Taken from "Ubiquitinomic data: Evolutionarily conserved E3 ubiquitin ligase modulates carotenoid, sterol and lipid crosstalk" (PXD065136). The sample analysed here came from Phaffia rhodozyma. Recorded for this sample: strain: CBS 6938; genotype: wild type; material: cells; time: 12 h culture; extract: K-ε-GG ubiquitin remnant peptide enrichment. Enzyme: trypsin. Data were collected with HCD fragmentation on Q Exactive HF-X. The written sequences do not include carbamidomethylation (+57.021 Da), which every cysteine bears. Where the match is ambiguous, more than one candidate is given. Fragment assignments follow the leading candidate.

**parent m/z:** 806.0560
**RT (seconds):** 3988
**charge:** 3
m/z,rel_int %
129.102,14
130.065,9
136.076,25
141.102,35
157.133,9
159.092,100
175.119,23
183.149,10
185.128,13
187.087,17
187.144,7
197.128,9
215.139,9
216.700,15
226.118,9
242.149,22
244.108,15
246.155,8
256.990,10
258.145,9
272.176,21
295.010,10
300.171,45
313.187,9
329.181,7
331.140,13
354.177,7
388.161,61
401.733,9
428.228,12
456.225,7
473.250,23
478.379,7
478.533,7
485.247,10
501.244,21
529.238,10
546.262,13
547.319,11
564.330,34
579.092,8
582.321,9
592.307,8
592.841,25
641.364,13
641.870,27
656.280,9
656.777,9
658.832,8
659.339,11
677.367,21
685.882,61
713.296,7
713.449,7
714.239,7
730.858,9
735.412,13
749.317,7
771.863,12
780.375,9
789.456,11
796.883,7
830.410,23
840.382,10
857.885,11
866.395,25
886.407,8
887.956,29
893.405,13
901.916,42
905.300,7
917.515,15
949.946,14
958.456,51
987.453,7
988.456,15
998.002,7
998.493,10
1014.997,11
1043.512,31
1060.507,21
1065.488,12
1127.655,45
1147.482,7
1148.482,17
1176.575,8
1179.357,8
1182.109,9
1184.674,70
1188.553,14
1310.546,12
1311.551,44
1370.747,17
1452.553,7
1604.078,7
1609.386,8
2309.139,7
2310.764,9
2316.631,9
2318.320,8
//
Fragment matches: imm(W) (159.092), y1 (175.119), internal IAG (242.149), b3 (331.140), b4 (388.161), a5 (473.250), b5 (501.244), y4-NH3 (529.238), y4 (546.262), y11^2 (658.832), y5 (659.339), y13-NH3^2 (771.863), y13^2 (780.375), y7 (830.410), y15-NH3^2 (857.885), y15^2 (866.395), y16-NH3^2 (893.405), y16^2 (901.916), y17-NH3^2 (949.946), y17^2 (958.456), y18^2 (1014.997), y19^2 (1043.512), y9 (1060.507), y10 (1188.553)
Interpretation: SGWGIIAGDQDKQTEGNLQNER
Match confidence: 99%
Calculated monoisotopic mass: 2415.1415 Da
Cleavages seen: 13 of 21
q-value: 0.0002
Organism: Phaffia rhodozyma
Measured neutral mass: 2415.146 Da
Order not fixed by the main ion series: S1-W3, G8-D9, Q10-D11, T14-E15, G16-N17, Q19-E21